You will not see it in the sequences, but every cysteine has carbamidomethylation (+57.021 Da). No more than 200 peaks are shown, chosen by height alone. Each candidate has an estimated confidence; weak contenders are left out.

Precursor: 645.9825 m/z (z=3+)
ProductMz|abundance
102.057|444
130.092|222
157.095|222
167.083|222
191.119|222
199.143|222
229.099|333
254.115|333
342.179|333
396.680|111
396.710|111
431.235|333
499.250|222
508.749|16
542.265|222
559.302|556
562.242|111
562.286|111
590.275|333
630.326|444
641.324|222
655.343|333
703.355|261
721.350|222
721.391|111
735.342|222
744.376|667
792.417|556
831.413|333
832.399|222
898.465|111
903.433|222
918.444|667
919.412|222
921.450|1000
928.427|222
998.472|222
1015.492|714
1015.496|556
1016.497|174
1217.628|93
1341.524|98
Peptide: EHPMLLAEPSSNAQQQR
Probability correct: 99%
PTMs: none
Share of listed intensity explained: 62%
Protein: Actin-related protein 4 (LOC101505762, A0A1S2Z583)
Location: 128-144
Measured neutral mass: 1934.926 Da
Explained peaks: b8 (921.450); y9 (1015.492); y8 (918.444); y6 (744.376); y4 (559.302); b7 (792.417); a1 (102.057); y5 (630.326); PM internal (229.099); y3 (431.235); b5-H2O (590.275); y7 (831.413); b6-H2O (703.355); y9-H2O(2+) (499.250); y4-NH3 (542.265); b8-H2O (903.433); y9-NH3 (998.472); y9 M+1 (1016.497); b7(2+) (396.710)

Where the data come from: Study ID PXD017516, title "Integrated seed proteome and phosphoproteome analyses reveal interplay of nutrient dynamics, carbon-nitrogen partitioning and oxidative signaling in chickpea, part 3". Sample: Cicer arietinum. The protein sample was treated with trypsin for digestion. MS/MS acquired on TripleTOF 6600.